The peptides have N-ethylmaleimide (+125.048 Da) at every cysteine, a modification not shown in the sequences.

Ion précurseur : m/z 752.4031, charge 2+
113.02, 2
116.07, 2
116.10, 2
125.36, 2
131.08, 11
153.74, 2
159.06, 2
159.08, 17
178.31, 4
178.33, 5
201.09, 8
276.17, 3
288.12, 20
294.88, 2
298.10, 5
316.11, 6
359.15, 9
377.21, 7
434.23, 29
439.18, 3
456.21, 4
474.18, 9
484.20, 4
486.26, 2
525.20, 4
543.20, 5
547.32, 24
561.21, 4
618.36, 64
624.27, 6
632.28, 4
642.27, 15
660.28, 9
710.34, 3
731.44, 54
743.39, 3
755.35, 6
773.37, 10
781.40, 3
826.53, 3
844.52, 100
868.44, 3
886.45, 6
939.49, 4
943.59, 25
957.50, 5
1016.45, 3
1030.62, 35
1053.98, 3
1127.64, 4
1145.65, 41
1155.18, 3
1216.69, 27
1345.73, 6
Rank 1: SAEADSVLIALGTTR (99%)
Calculated mass: 1502.7940 Da
Explained intensity: 88%
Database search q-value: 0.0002
Order taken from the database: S1-A2, T14-R15
Peaks accounted for: a2 = 131.08, b2 = 159.08, AE internal = 201.09, y2 = 276.17, b3 = 288.12, EAD-H2O internal = 298.10, EAD internal = 316.11, b4 = 359.15, y3 = 377.21, y4 = 434.23, b5 = 474.18, b6-H2O = 543.20, y5 = 547.32, b6 = 561.21, y6 = 618.36, b7-H2O = 642.27, b7 = 660.28, y7 = 731.44, b8-H2O = 755.35, b8 = 773.37, y8 = 844.52, b9-H2O = 868.44, b9 = 886.45, y9 = 943.59, y10 = 1030.62, y11-H2O = 1127.64, y11 = 1145.65, y12 = 1216.69, y13 = 1345.73

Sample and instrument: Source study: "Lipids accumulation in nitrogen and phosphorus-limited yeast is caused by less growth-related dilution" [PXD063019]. The study's record names Yarrowia lipolytica and Rhodotorula toruloides. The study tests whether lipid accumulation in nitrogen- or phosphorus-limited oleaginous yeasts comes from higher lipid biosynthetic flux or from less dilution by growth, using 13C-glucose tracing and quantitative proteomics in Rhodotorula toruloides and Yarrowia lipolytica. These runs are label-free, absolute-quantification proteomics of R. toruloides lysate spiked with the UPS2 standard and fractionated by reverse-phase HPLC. Sample conditions: strain: IFO0880; material: cells; method: label-free data-dependent acquisition, Orbitrap Fusion Lumos. Peptides were generated by digestion with trypsin. MS/MS fragmentation: HCD.